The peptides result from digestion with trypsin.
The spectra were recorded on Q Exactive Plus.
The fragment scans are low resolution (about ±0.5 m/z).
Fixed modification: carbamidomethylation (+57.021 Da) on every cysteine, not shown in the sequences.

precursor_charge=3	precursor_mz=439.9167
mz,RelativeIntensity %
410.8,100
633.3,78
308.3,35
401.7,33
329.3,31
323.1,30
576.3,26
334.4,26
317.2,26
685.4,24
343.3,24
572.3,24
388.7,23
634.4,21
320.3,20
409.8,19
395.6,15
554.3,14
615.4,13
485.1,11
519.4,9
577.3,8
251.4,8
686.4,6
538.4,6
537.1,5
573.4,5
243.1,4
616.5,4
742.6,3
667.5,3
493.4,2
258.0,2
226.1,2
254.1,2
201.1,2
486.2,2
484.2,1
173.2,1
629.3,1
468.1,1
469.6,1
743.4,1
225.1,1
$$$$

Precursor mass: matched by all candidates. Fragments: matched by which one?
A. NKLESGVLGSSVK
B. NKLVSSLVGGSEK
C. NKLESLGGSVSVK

Choice C (NKLESLGGSVSVK).

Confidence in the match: 0.99
Matched peaks:
226.1,b2-NH3
243.1,b2
308.3,y7-H2O²⁺
317.2,y7²⁺
334.4,b6-H2O²⁺
343.3,b6²⁺
493.4,b10²⁺
519.4,y5
537.1,b11²⁺
538.4,y11²⁺
554.3,b5-H2O
572.3,b5
573.4,b5 iso1
576.3,y6
615.4,y7-H2O
616.5,y7-H2O iso1
633.3,y7
634.4,y7 iso1
667.5,b6-H2O
685.4,b6
686.4,b6 iso1